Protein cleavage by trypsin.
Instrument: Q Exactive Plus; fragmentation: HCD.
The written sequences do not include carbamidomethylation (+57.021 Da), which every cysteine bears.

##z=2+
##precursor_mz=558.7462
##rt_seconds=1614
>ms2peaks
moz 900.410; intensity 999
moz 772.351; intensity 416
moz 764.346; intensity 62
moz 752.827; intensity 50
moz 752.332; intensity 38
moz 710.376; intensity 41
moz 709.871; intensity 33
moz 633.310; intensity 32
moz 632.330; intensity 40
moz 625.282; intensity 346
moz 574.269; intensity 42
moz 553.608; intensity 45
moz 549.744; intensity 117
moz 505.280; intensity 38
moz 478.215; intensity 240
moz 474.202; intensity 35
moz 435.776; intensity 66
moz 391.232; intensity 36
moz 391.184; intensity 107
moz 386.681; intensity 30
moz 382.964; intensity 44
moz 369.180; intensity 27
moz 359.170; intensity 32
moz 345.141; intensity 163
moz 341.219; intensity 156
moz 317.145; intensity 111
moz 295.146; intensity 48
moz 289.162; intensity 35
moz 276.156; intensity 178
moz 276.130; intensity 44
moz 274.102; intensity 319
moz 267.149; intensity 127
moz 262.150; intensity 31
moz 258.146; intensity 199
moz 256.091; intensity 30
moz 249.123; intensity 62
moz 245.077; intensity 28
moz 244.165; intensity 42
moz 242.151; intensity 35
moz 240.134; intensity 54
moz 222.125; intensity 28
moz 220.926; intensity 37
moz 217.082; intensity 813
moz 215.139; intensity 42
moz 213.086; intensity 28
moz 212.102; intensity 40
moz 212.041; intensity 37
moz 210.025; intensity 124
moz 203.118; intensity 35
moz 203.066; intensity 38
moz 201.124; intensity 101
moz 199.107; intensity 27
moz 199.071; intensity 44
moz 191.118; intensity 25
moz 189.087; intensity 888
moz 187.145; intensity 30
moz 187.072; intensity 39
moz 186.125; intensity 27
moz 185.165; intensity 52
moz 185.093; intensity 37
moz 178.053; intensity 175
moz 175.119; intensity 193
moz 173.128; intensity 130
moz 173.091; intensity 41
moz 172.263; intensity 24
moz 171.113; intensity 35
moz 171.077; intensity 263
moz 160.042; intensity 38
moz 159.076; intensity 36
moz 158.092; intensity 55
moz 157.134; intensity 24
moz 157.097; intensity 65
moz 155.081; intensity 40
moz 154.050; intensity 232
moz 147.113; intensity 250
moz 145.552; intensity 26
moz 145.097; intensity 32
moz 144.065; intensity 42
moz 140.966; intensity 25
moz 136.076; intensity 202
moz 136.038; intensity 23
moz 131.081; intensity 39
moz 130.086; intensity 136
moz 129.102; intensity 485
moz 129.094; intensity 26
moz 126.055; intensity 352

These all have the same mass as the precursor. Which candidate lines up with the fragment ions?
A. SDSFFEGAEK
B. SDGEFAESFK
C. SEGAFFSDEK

C
A count of matched b and y ions gives 3 for A, 2 for B and 11 for C.

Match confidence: high, 99%
Peak labels:
| m/z | ion |
|---|---|
| 147.113 | y1 |
| 276.156 | y2 |
| 391.184 | y3 |
| 478.215 | y4 |
| 625.282 | y5 |
| 772.351 | y6 |
| 386.681 | y6^2 |
| 900.410 | y8 |
| 217.082 | b2 |
| 274.102 | b3 |
| 345.141 | b4 |
| 129.102 | y1-18 |
| 130.086 | y1-17 |
| 258.146 | y2-18 |
| 199.071 | b2-18 |
| 256.091 | b3-18 |
| 474.202 | b5-18 |
| 189.087 | a2 |
| 317.145 | a4 |
| 549.744 | parent-18^2 |
| 159.076 | EG-28 internal |
| 187.072 | EG internal |
| 203.066 | SD internal |
| 245.077 | DE internal |
| 267.149 | FF-28 internal |
| 295.146 | FF internal |